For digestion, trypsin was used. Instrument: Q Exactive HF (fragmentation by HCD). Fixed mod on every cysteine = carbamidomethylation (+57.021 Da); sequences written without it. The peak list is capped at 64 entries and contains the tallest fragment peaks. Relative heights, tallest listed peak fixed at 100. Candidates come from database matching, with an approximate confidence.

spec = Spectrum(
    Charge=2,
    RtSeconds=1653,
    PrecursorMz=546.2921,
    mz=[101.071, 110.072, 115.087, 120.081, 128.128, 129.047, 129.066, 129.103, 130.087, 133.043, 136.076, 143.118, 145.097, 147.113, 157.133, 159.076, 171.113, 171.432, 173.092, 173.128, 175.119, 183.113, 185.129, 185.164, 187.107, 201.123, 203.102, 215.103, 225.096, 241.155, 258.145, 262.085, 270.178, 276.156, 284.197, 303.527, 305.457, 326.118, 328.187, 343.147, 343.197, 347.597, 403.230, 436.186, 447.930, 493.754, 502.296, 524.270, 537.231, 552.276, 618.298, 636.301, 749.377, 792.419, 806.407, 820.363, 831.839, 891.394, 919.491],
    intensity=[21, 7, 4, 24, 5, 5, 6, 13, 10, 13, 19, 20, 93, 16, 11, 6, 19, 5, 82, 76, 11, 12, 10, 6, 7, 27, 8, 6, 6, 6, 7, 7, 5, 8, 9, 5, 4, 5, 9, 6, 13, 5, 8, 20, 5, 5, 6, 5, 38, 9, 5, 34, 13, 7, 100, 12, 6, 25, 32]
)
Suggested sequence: TAIGLVTCEK
Conf.: very strong
Modifications: only the fixed ones | Chemical formula: C46H82N12O16S | Backbone bonds with an ion: 8 of 9 | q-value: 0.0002 | Neutral mass: 1090.570 Da | Cleavage: one end was not made by the enzyme | Order not fixed by the main ion series: T1-A2
Fragment assignments: 129.10 y1-H2O | 130.09 y1-NH3 | 133.04 imm(C(cam)) | 143.12 IG-CO internal | 145.10 a2 | 147.11 y1 | 157.13 AI-CO internal | 171.11 IG internal | 173.09 b2 | 173.13 VT-CO internal | 183.11 VT-H2O internal | 185.13 AI internal | 201.12 VT internal | 258.15 y2-H2O | 262.09 TC internal | 276.16 y2 | 284.20 IGL internal | 343.20 b4 | 436.19 y3 | 537.23 y4 | 636.30 y5 | 806.41 y7 | 919.49 y8